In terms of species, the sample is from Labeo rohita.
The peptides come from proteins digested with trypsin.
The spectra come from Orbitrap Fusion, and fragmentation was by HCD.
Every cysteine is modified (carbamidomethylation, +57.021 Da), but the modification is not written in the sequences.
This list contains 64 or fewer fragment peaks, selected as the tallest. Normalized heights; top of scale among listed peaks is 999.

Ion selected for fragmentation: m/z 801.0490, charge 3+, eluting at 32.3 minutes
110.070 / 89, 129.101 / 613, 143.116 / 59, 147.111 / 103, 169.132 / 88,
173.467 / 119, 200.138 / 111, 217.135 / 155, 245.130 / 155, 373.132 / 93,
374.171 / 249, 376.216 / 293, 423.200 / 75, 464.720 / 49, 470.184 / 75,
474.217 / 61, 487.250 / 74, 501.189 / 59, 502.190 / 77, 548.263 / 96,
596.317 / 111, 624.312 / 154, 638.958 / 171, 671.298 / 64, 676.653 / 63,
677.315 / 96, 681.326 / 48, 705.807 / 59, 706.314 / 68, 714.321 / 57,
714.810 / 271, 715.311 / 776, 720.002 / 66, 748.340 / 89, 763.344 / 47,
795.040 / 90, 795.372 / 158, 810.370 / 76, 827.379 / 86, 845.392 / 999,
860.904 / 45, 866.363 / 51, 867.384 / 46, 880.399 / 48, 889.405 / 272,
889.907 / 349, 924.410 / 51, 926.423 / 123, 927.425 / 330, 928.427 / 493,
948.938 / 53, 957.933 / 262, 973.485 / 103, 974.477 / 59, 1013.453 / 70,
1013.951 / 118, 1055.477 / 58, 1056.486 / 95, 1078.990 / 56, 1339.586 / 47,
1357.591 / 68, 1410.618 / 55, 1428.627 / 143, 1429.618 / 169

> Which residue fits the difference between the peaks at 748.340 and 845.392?
The match is proline (P): gap 97.052, residue mass 97.053.

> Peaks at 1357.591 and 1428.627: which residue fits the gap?
The step is 71.036; alanine (A) has residue mass 71.037 and matches it.

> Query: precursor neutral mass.
First m/z − 1.00728, then × 3: 2400.125 Da.

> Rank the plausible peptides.
LMELHGEGGTSSGTAKPAEGDTGAK
How sure: 99%

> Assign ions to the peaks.
- 845.39: y9
- 129.10: y1-18
- 889.91: y20^2+i
- 927.43: b19^2
- 376.22: y4
- 889.41: y20^2
- 957.93: y21^2
- 374.17: b3
- 795.37: p-17^3
- 245.13: b2
- 217.14: a2
- 624.31: b5
- 1428.63: b15
- 1013.95: b21^2+i
- 200.14: y2-18
- 596.32: a5
- 147.11: y1
- 973.49: y10
- 548.26: y6
- 373.13: int. AEGD
- 795.04: p-18^3
- 110.07: imm H
- 748.34: y8
- 827.38: y9-18
- 810.37: b7
- 470.18: int. PAEGD
- 423.20: y9^2
- 487.25: b4
- 1013.45: b21^2
- 706.31: b15-18^2+i
- 1357.59: b14
- 676.65: y22^3
- 474.22: y5-17
- 705.81: b15-18^2
- 1078.99: y23^2
- 1410.62: b15-18
- 948.94: y21-18^2
- 924.41: b9
- 880.40: y20-18^2
- 681.33: b6
- 1339.59: b14-18
- 763.34: y24^3